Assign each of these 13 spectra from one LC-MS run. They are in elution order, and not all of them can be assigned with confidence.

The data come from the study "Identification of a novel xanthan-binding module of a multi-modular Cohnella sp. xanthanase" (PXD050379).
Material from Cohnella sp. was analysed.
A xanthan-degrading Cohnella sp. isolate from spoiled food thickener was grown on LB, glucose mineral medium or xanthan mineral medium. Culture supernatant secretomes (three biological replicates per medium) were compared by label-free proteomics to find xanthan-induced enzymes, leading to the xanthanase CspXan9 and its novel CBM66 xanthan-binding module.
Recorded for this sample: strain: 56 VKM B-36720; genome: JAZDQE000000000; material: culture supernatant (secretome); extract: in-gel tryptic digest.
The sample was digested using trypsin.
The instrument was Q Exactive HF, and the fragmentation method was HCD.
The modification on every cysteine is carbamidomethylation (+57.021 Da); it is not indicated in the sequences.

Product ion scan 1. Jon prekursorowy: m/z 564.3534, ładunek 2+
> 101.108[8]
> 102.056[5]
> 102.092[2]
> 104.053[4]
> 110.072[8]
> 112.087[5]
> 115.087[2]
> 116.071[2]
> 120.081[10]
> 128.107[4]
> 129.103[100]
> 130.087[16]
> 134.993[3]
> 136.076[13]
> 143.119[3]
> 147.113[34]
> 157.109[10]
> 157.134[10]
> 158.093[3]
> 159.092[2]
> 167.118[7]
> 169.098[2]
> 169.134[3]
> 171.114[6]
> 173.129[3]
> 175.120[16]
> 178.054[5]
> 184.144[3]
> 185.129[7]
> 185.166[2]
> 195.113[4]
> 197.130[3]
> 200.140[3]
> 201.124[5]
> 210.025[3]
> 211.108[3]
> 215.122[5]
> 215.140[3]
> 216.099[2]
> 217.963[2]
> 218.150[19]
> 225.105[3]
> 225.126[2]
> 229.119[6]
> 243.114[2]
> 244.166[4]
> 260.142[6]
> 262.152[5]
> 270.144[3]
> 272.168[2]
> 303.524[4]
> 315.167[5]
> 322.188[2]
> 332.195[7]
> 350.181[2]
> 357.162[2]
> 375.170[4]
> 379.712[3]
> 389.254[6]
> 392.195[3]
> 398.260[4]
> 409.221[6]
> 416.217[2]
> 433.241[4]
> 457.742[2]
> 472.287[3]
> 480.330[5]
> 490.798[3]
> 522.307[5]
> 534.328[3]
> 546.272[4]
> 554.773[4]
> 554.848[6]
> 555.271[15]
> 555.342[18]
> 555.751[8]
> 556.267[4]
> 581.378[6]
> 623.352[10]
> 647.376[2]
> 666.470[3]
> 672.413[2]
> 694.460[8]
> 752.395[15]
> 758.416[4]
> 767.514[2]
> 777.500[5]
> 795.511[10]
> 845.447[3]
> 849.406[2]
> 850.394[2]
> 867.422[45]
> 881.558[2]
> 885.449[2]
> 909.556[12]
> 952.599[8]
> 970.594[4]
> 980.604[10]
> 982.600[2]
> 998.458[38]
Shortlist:
* RPLITLTNAK selected as M+1: secure
Calculated mass: 1125.6870 Da | Share of listed intensity explained: 42% | Observed mass: 1126.692 Da (M+1 peak)
Interpreted peaks:
  101.108 imm(K)
  112.087 imm(R-NH3)
  129.103 y1-H2O
  130.087 y1-NH3
  147.113 y1
  200.140 y2-H2O
  201.124 y2-NH3
  218.150 y2
  315.167 y3-NH3
  332.195 y3
  389.254 b7-H2O++
  398.260 b7++
  416.217 y4-NH3
  433.241 y4
  480.330 b4
  490.798 b9++
  554.848 precursor-H2O++
  555.342 precursor-NH3++
  581.378 b5
  647.376 y6
  666.470 a6
  694.460 b6
  767.514 a7
  777.500 b7-H2O
  795.511 b7
  881.558 a8
  909.556 b8
  970.594 y9

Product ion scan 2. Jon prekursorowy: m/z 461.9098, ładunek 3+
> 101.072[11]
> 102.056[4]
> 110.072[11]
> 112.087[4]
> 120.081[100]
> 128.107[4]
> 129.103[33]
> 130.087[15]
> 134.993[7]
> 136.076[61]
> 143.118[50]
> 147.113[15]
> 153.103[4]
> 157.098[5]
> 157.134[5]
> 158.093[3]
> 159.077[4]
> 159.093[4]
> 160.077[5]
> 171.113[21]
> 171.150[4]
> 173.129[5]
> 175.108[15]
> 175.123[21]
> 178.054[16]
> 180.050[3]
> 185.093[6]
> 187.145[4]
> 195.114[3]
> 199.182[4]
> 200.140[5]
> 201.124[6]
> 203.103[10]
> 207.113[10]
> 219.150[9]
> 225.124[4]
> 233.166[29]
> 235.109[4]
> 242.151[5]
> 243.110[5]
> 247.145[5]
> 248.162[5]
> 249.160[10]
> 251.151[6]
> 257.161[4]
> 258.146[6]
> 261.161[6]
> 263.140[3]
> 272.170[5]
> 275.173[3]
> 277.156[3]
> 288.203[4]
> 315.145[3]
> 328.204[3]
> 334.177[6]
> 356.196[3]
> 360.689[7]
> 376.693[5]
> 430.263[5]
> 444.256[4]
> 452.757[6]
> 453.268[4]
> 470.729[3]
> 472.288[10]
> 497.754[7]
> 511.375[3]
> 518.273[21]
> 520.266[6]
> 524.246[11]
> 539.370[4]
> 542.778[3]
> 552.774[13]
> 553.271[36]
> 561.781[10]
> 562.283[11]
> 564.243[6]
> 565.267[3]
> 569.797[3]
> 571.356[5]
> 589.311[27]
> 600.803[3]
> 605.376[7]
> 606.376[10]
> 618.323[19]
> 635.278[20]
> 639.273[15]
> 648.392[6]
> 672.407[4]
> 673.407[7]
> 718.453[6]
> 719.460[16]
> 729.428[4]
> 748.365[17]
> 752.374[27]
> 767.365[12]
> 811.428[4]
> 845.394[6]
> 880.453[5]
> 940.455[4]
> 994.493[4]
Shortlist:
* FLQNIKDAYDR selected as M+1: secure
Calculated mass: 1381.6990 Da | Share of listed intensity explained: 35% | Observed mass: 1382.708 Da (M+1 peak)
Interpreted peaks:
  101.072 imm(Q)
  112.087 imm(R-NH3)
  120.081 imm(F)
  136.076 imm(Y)
  158.093 y1-NH3
  233.166 a2
  261.161 b2
  356.196 internal LQN
  497.754 y8++
  524.246 y4
  552.774 y9-H2O++
  553.271 y9-NH3++
  561.781 y9++
  562.283 y9++ 13C
  618.323 y10++
  639.273 y5
  767.365 y6
  880.453 y7
  994.493 y8

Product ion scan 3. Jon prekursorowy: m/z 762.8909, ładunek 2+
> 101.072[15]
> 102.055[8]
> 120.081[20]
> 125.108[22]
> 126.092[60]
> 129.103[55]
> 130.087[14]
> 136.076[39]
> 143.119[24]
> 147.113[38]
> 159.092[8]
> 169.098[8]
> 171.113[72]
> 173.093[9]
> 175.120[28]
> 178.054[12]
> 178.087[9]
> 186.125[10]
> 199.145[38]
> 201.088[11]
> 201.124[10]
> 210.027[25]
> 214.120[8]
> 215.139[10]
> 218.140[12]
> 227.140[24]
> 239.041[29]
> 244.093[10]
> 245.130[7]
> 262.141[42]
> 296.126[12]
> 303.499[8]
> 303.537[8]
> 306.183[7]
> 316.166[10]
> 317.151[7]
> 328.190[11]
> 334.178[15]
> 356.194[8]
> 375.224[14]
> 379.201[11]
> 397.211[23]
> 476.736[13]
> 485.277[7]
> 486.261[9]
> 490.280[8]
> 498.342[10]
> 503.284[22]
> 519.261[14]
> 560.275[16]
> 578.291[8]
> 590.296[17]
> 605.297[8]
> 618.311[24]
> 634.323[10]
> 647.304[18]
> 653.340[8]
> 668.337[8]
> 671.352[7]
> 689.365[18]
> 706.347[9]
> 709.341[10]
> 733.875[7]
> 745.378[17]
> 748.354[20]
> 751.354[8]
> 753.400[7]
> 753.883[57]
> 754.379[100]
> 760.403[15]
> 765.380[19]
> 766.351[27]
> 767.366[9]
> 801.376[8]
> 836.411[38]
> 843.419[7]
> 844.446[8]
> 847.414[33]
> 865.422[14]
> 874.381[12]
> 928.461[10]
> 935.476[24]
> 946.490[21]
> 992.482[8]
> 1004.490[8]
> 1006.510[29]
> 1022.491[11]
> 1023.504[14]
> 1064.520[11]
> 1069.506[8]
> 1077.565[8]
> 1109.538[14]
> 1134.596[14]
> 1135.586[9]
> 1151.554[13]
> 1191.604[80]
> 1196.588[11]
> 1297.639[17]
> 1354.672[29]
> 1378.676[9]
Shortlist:
* (+42.01)-KYGGAAVAFDQIDK: probable
Calculated mass: 1523.7620 Da | Share of listed intensity explained: 53% | Observed mass: 1523.767 Da
Interpreted peaks:
  101.072 imm(Q)
  120.081 imm(F)
  129.103 y1-H2O
  130.087 y1-NH3
  136.076 imm(Y)
  143.119 a1
  147.113 y1
  171.113 b1
  244.093 internal DQ
  262.141 y2
  306.183 a2
  316.166 b2-H2O
  317.151 b2-NH3
  334.178 b2
  375.224 y3
  485.277 y4-H2O
  486.261 y4-NH3
  503.284 y4
  519.261 b5
  590.296 b6
  618.311 y5
  671.352 b7-H2O
  689.365 b7
  748.354 y6-NH3
  753.883 precursor-H2O++
  754.379 precursor-NH3++
  760.403 b8
  765.380 y6
  836.411 y7
  935.476 y8
  1004.490 b10-H2O
  1006.510 y9
  1022.491 b10
  1077.565 y10
  1134.596 y11
  1191.604 y12
  1354.672 y13
  1378.676 b13

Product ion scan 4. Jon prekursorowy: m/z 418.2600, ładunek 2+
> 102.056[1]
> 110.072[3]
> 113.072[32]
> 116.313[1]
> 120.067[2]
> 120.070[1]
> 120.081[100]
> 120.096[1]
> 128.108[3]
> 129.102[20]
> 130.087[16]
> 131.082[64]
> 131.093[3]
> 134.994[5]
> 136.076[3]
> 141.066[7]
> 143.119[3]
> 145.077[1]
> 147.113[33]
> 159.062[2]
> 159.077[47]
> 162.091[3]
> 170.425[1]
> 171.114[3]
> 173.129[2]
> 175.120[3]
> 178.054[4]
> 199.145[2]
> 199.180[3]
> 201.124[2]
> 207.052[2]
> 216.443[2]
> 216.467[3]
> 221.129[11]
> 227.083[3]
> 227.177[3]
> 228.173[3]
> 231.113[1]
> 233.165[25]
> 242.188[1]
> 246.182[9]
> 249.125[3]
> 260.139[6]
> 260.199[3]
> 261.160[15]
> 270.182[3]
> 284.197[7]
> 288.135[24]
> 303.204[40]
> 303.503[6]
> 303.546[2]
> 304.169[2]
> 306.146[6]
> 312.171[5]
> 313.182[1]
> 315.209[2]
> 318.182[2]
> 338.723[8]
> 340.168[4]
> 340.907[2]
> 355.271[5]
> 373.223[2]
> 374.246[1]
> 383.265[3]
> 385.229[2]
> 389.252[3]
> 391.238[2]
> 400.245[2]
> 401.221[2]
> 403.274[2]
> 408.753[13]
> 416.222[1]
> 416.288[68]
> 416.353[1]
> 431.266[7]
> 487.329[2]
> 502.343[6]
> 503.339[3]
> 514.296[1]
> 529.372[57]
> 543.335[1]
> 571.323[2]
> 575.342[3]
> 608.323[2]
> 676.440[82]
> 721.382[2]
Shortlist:
* GTFLLGVK selected as M+1: secure
Calculated mass: 833.5011 Da | Share of listed intensity explained: 81% | Observed mass: 834.505 Da (M+1 peak)
Interpreted peaks:
  120.081 imm(F)
  129.102 y1-H2O
  130.087 y1-NH3
  131.082 a2
  141.066 b2-H2O
  143.119 internal LG-CO
  147.113 y1
  159.077 b2
  171.114 internal LG
  199.180 internal LL-CO
  221.129 internal TF-CO
  227.177 internal LL
  228.173 y2-H2O
  231.113 internal TF-H2O
  233.165 internal FL-CO
  246.182 y2
  249.125 internal TF
  261.160 internal FL
  270.182 internal LGV
  284.197 internal LLG
  288.135 b3-H2O
  303.204 y3
  306.146 b3
  338.723 y6++
  374.246 internal FLL
  383.265 internal LLGV
  389.252 y7++
  401.221 b4-H2O
  408.753 precursor-H2O++
  416.288 y4
  431.266 internal FLLG
  529.372 y5
  571.323 b6-H2O
  676.440 y6

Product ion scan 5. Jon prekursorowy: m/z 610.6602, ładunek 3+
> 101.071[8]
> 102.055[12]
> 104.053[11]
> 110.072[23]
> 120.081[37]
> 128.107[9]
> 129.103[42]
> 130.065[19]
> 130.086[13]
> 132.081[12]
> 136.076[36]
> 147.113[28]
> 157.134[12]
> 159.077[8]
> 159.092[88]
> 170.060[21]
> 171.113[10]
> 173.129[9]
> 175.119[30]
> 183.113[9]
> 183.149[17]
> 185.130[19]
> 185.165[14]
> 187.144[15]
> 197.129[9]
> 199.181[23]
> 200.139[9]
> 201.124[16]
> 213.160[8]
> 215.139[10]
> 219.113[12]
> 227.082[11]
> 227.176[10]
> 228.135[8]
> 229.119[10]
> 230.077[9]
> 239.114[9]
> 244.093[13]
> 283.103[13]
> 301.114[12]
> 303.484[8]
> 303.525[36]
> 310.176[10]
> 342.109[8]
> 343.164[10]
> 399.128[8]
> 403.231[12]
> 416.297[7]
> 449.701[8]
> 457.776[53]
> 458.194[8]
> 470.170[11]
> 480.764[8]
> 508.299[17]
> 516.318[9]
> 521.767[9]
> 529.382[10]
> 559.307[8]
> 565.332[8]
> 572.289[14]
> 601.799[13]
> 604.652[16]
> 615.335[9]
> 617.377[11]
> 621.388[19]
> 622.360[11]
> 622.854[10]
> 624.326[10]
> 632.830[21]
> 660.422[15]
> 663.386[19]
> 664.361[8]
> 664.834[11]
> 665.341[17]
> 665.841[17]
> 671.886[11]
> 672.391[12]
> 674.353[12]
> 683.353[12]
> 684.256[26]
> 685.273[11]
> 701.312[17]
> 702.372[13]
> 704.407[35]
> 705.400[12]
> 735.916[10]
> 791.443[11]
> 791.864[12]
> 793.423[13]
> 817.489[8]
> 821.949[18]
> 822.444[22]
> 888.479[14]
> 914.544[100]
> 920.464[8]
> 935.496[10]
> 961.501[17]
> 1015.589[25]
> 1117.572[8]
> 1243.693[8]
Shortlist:
* WGDGAVDITPLSSLNKR selected as M+1: secure
Calculated mass: 1827.9479 Da | Share of listed intensity explained: 35% | Observed mass: 1828.959 Da (M+1 peak)
Interpreted peaks:
  159.092 imm(W)
  175.119 y1
  228.135 internal GAV
  230.077 internal GDG
  244.093 internal DGA
  301.114 internal GDGA
  343.164 internal DGAV
  457.776 y8++
  508.299 y9++
  604.652 precursor-NH3+++
  617.377 y5
  622.360 y11++
  663.386 y12-NH3++
  671.886 y12++
  672.391 y12++ 13C
  704.407 y6
  735.916 y14++
  793.423 y15++
  817.489 y7
  821.949 y16++
  822.444 y16++ 13C
  914.544 y8
  1015.589 y9
  1243.693 y11

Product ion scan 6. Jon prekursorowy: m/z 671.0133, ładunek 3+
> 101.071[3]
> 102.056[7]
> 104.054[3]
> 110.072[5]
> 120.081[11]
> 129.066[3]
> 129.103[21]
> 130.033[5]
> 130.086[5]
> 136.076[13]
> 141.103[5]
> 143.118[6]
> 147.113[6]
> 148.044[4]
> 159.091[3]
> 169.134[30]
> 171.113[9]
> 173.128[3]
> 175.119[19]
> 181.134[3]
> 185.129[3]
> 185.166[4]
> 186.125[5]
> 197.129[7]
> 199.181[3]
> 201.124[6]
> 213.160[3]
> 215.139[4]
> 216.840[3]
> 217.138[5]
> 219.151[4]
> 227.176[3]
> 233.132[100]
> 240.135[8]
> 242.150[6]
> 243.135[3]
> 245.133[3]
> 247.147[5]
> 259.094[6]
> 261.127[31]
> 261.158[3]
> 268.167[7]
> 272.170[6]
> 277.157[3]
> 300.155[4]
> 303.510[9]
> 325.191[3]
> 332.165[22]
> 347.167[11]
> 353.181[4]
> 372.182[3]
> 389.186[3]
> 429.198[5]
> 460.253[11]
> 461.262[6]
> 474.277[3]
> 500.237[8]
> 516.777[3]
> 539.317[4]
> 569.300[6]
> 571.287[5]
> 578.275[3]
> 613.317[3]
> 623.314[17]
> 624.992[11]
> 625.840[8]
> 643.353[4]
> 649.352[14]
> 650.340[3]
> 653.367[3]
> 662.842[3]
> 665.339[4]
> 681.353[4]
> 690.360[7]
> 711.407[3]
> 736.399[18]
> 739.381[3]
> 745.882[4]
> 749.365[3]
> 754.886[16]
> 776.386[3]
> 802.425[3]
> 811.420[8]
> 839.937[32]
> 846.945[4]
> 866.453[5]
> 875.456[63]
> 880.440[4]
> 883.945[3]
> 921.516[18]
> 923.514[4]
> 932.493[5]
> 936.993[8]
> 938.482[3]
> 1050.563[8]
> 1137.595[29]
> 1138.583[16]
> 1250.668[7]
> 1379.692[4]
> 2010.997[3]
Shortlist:
* M(+15.99)IAGLEEISEGKLYIGDR selected as M+1: secure
Calculated mass: 2009.0139 Da | Share of listed intensity explained: 67% | Observed mass: 2010.018 Da (M+1 peak)
Interpreted peaks:
  101.071 internal AG-CO
  102.056 imm(E)
  104.054 imm(M)
  129.066 internal AG
  136.076 imm(Y)
  143.118 internal GL-CO
  171.113 internal GL
  173.128 internal IS-CO
  175.119 y1
  185.129 internal IA
  186.125 internal GK
  197.129 b2-CH4SO
  201.124 internal IS
  215.139 internal LE-CO
  233.132 a2
  242.150 internal IAG
  243.135 internal LE
  259.094 internal EE
  261.127 b2
  268.167 b3-CH4SO
  277.157 internal LY
  300.155 internal GLE
  332.165 b3
  347.167 y3
  389.186 b4
  429.198 internal GLEE
  460.253 y4
  461.262 y8++
  516.777 y9-H2O++
  569.300 y10++
  623.314 y5
  625.840 y11++
  649.352 precursor-CH4SO+++
  681.353 y12-H2O++
  690.360 y12++
  736.399 y6
  745.882 y13-H2O++
  754.886 y13++
  802.425 y14-H2O++
  811.420 y14++
  839.937 y15++
  866.453 y16-H2O++
  875.456 y16++
  921.516 y8
  1050.563 y9
  1137.595 y10
  1250.668 y11

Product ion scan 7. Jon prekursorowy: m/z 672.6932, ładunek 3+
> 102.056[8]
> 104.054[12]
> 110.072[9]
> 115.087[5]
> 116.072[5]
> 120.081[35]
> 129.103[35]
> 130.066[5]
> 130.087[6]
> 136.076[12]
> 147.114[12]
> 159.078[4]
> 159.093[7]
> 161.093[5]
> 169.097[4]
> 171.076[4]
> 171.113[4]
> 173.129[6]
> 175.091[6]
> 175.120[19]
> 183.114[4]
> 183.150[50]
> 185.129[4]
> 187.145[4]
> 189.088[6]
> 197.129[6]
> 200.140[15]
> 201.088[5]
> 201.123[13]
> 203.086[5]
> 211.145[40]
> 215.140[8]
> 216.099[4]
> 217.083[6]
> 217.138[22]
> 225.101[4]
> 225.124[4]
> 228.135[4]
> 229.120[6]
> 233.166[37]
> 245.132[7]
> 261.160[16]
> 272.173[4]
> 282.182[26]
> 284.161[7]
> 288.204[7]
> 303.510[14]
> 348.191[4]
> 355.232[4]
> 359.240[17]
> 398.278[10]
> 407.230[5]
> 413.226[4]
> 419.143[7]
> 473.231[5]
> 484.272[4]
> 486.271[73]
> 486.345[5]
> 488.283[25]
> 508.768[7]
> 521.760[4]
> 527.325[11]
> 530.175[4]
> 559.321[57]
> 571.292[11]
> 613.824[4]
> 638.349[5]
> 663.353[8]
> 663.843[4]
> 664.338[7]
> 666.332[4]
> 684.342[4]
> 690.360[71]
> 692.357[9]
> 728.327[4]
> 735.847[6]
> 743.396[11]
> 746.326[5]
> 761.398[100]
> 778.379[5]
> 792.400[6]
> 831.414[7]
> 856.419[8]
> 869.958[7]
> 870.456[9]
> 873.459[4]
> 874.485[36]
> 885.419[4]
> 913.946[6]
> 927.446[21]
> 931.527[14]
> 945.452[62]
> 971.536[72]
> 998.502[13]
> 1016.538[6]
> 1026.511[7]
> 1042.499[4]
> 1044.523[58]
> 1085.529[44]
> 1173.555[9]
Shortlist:
* AKVVESESDVPLAMAEALR selected as M+1: secure
Calculated mass: 2014.0405 Da | Share of listed intensity explained: 63% | Observed mass: 2015.058 Da (M+1 peak)
Interpreted peaks:
  102.056 imm(E)
  104.054 imm(M)
  175.091 internal AM-CO
  175.120 y1
  183.114 b2-NH3
  183.150 internal PL-CO
  185.129 internal LA
  189.088 internal ES-CO
  197.129 internal VP
  200.140 b2
  201.088 internal AE
  201.123 internal VE-CO
  203.086 internal AM
  211.145 internal PL
  217.083 internal ES
  229.120 internal VE
  282.182 b3-NH3
  288.204 y2
  359.240 y3
  398.278 b4
  419.143 internal SESD
  473.231 b9++
  486.271 y9++
  488.283 y4
  527.325 b5
  559.321 y5
  571.292 b11++
  663.353 b13++
  690.360 y6
  692.357 y13-H2O++
  743.396 b7
  761.398 y7
  874.485 y8
  927.446 b9-H2O
  945.452 b9
  971.536 y9
  1026.511 b10-H2O
  1044.523 b10

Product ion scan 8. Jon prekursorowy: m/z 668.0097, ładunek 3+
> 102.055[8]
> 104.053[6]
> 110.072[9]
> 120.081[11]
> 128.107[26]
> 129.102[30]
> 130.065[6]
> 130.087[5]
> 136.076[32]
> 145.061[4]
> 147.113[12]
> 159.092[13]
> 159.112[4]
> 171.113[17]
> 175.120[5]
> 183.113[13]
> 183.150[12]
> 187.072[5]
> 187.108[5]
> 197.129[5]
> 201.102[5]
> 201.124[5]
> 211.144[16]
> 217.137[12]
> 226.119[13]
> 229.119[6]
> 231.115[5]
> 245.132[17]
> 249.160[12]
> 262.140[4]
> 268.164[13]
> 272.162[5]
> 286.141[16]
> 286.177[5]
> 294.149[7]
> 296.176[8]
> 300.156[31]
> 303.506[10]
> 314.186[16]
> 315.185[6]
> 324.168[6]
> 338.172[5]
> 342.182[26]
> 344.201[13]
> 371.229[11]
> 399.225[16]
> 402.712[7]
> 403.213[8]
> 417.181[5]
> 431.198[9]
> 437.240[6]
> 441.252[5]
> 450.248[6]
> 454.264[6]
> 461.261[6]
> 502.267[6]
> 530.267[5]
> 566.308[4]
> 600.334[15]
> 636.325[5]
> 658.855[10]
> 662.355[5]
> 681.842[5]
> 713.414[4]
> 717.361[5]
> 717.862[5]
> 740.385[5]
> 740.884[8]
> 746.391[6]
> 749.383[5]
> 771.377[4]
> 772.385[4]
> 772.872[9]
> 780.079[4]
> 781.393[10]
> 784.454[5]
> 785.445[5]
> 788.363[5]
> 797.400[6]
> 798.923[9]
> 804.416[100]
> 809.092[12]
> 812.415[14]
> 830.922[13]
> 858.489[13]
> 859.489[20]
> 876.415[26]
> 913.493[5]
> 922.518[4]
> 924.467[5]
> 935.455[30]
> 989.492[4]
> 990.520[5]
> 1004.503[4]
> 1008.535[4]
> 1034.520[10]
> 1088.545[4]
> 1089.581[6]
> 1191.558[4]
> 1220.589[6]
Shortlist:
* (+42.01)-IWVQAATWKPGADIEM(+15.99)K: favoured
Observed mass: 2001.007 Da
Interpreted peaks:
  102.055 imm(E)
  104.053 imm(M)
  128.107 a1
  129.102 y1-H2O
  130.087 y1-NH3
  147.113 y1
  159.092 imm(W)
  226.119 internal PGA
  294.149 y2
  300.156 internal ADI
  314.186 a2
  324.168 b2-H2O
  342.182 b2
  441.252 b3
  681.842 y12++
  717.361 y13++
  717.862 y13++ 13C
  772.385 y14-H2O++
  772.872 y14-NH3++
  781.393 y14++
  798.923 y15-CH4SO++
  812.415 y8-CH4SO
  830.922 y15++
  876.415 y8
  1004.503 y9

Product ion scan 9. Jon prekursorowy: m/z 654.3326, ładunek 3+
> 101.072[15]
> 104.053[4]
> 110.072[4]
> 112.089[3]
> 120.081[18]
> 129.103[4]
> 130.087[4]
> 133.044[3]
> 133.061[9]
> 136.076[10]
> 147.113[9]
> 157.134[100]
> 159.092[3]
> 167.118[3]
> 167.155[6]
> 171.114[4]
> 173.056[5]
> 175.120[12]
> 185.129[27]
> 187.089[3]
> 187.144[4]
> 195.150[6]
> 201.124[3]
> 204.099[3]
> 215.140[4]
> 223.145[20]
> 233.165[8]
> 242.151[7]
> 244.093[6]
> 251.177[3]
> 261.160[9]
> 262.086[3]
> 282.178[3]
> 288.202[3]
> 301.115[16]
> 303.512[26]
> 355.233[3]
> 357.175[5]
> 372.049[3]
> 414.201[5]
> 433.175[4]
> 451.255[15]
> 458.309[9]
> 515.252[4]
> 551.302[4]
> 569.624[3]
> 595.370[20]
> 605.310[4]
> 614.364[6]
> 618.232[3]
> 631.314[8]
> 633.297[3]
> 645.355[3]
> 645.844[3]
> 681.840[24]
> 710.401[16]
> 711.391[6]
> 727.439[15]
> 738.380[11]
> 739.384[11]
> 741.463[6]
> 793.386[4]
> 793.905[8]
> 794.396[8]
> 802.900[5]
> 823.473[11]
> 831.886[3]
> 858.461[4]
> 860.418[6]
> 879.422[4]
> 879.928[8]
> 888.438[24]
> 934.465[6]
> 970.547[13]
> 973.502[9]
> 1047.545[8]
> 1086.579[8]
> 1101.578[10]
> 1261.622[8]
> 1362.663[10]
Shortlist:
* AIGDQLTCMFIDHGLLR selected as M+1: probable
* AIGDQ(+0.98)LTCMFIDHGLLR: outside chance
Calculated mass: 1958.9706 Da | Share of listed intensity explained: 63% | Observed mass: 1959.976 Da (M+1 peak)
Interpreted peaks, taking the likeliest candidate:
  101.072 imm(Q)
  104.053 imm(M)
  110.072 imm(H)
  120.081 imm(F)
  133.044 imm(C(cam))
  157.134 a2
  167.118 b2-H2O
  171.114 internal IG
  173.056 internal GD
  175.120 y1
  185.129 b2
  187.144 internal LT-CO
  215.140 internal LT
  233.165 internal FI-CO
  242.151 b3
  244.093 internal DQ
  261.160 internal FI
  262.086 internal TC
  288.202 y2
  301.115 internal GDQ
  357.175 b4
  414.201 internal IGDQ
  458.309 y4
  551.302 y9++
  595.370 y5
  631.314 y10++
  681.840 y11++
  710.401 y6
  738.380 y12++
  793.905 y13-NH3++
  823.473 y7
  879.422 y15-H2O++
  879.928 y15-NH3++
  888.438 y15++
  970.547 y8
  1101.578 y9
  1261.622 y10
  1362.663 y11

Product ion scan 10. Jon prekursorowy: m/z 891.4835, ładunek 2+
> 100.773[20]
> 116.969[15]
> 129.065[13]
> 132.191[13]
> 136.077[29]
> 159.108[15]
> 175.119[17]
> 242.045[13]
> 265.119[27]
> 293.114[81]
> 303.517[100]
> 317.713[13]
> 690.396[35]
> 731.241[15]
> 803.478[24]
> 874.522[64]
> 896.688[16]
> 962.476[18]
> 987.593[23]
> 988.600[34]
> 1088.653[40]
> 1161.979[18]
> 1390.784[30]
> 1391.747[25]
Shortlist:
* YEVSNTTIAIAW(+31.99)LLR: probable
Calculated mass: 1780.9359 Da | Share of listed intensity explained: 53% | Observed mass: 1780.952 Da
Interpreted peaks:
  136.077 imm(Y)
  175.119 y1
  265.119 a2
  293.114 b2
  690.396 y5
  803.478 y6
  874.522 y7
  987.593 y8
  1088.653 y9
  1390.784 y12

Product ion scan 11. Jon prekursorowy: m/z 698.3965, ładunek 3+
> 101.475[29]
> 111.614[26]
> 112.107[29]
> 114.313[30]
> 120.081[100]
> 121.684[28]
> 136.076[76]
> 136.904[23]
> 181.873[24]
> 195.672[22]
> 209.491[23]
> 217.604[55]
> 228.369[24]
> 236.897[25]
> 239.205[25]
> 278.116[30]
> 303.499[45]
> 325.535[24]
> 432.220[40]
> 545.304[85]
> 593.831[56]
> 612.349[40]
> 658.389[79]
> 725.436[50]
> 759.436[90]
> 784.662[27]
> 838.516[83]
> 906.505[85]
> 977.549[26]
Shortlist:
* KGVAQQLLYNAFTLIQER selected as M+1: secure
Calculated mass: 2091.1477 Da | Share of listed intensity explained: 65% | Observed mass: 2092.168 Da (M+1 peak)
Interpreted peaks:
  120.081 imm(F)
  136.076 imm(Y)
  278.116 internal YN
  432.220 y3
  545.304 y4
  593.831 b11++
  612.349 b6
  658.389 y5
  725.436 b7
  759.436 y6
  838.516 b8
  906.505 y7
  977.549 y8

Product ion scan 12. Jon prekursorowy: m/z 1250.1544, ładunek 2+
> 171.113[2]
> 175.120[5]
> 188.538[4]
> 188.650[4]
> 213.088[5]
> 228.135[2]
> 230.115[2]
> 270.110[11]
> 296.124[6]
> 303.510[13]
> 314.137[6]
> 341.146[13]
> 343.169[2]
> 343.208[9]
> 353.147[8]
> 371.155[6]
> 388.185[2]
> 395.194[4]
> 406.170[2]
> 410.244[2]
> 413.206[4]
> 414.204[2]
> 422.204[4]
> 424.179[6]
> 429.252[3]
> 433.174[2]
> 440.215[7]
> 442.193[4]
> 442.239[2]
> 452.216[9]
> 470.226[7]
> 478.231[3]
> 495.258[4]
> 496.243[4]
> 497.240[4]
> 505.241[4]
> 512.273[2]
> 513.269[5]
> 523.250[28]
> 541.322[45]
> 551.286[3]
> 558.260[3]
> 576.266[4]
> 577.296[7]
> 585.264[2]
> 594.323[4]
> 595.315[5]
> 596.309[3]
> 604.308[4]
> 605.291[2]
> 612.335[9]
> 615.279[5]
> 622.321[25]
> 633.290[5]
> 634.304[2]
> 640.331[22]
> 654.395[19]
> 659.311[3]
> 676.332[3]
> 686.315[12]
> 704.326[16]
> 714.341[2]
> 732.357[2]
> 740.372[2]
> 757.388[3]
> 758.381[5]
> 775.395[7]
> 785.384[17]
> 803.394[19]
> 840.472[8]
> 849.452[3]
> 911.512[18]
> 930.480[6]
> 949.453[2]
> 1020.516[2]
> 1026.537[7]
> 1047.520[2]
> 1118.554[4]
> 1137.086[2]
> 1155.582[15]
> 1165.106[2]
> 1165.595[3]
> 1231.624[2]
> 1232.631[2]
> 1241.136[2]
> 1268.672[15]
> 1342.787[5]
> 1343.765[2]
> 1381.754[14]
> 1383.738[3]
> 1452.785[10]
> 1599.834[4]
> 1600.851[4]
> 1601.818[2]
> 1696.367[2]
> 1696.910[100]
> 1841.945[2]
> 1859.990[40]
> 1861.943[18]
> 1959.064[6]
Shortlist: unidentified
Observed mass: 2498.294 Da

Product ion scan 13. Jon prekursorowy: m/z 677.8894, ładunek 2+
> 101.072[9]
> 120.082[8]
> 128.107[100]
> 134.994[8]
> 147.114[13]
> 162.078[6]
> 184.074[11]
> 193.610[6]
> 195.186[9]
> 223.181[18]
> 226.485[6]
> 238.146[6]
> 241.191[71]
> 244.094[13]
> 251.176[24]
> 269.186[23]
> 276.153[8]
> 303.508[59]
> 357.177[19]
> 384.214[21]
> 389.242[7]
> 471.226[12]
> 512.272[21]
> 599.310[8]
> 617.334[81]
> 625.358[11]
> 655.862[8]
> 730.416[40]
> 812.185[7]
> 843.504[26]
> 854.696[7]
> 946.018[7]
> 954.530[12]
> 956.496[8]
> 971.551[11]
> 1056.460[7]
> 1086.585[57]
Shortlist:
* (+42.01)-LLDQILPMLEK: probable
Calculated mass: 1353.7578 Da | Share of listed intensity explained: 76% | Observed mass: 1353.764 Da
Interpreted peaks:
  101.072 imm(Q)
  128.107 a1
  147.114 y1
  241.191 a2
  244.094 internal DQ
  251.176 b2-H2O
  269.186 b2
  276.153 y2
  357.177 internal LDQ
  384.214 b3
  389.242 y3
  471.226 internal PMLE
  512.272 b4
  617.334 y5
  625.358 b5
  730.416 y6
  843.504 y7
  954.530 y8-NH3
  971.551 y8
  1086.585 y9